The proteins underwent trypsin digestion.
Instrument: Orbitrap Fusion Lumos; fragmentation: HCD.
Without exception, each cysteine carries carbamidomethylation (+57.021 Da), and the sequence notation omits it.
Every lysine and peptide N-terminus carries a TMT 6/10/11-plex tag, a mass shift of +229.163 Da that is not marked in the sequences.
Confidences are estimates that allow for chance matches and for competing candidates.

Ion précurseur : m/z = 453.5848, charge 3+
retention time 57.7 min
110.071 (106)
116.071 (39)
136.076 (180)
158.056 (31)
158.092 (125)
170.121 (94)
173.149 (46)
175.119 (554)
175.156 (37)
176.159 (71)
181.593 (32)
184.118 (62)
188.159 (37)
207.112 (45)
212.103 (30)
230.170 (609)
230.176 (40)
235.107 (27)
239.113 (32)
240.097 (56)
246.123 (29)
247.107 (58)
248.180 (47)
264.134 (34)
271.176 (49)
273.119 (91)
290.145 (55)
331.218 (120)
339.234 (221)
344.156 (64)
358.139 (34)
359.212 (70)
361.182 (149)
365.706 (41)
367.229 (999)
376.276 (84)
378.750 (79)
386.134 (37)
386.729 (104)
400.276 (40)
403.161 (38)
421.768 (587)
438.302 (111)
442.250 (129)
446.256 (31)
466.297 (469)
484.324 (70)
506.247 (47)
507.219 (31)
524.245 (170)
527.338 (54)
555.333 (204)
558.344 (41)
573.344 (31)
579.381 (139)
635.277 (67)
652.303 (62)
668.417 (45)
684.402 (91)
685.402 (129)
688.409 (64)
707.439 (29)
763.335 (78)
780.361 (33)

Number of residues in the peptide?
A total of 9 residues.

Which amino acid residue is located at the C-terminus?
R, arginine.

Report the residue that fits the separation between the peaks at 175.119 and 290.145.
The gap equals 115.026 and corresponds to aspartate (D), which has a residue mass of 115.027.

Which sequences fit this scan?
HVLQQYADR
Conf.: 0.99

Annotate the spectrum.
ion	m/z
y1	175.119
y2	290.145
y3	361.182
y4	524.245
y5	652.303
y6	780.361
b1	367.229
b1++	184.118
b2	466.297
b3	579.381
b4	707.439
y1-NH3	158.092
y2-NH3	273.119
y3-NH3	344.156
y4-NH3	507.219
y5-NH3	635.277
y6-NH3	763.335
a1	339.234
a2	438.302
int(YA-CO)	207.112
int(YA)	235.107
imm H	110.071
imm Y	136.076
intact tag	230.170

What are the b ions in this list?
b1, b2, b3 and b4.

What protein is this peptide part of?
Peroxisomal multifunctional enzyme type 2 (A0A8D1VGU5), residues 544 to 552 (shared; other genes: 16).